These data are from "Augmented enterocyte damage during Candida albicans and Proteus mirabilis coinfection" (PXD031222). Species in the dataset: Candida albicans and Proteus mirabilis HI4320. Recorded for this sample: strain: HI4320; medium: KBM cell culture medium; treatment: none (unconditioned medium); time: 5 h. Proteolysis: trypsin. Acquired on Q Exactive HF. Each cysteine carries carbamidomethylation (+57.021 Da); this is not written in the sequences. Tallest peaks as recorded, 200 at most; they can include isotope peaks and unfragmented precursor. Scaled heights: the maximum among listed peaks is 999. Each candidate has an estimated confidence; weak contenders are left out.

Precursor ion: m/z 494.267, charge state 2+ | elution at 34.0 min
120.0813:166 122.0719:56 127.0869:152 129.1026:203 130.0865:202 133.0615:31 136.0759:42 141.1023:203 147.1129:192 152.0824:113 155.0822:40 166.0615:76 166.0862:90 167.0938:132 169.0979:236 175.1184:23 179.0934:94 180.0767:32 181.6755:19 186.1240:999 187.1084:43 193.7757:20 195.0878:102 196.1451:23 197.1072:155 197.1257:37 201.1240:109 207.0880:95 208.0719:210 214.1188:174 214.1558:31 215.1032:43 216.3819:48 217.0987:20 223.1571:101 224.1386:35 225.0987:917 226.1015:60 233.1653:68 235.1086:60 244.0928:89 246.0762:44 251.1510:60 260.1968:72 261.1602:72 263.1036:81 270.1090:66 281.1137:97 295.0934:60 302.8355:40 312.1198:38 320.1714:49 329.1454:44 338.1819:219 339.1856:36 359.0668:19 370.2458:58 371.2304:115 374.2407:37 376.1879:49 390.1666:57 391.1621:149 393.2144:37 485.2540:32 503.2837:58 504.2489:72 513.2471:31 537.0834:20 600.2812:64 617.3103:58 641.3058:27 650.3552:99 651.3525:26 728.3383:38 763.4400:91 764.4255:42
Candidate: SHIFDQLK (0.99)
Modifications: none | Calculated monoisotopic mass: 986.5185 Da | Matched intensity: 42% | From protein: Na(+)-translocating NADH-quinone reductase subunit F (nqrF, B4EUT9) | Position in protein: 290-297 | Protein's organism: Proteus mirabilis | Observed mass: 986.519 Da | Order not shown by the fragments: S1-H2
Annotation:
- b2, 225.10
- b3, 338.18
- y1-H2O, 129.10
- y1-NH3, 130.09
- y1, 147.11
- imm F, 120.08
- a2, 197.11
- int. FDQ, 391.16
- y3-NH3, 371.23
- y5, 650.36
- b2-H2O, 207.09
- y6, 763.44
- y2, 260.20
- int. IFDQ, 504.25
- b5, 600.28
- b2+i, 226.10
- y3-H2O, 370.25
- y4, 503.28
- b3-H2O, 320.17
- int. IFD, 376.19
- b6, 728.34
- b3+i, 339.19
- b4, 485.25
- int. HIFD, 513.25
- y5+i, 651.35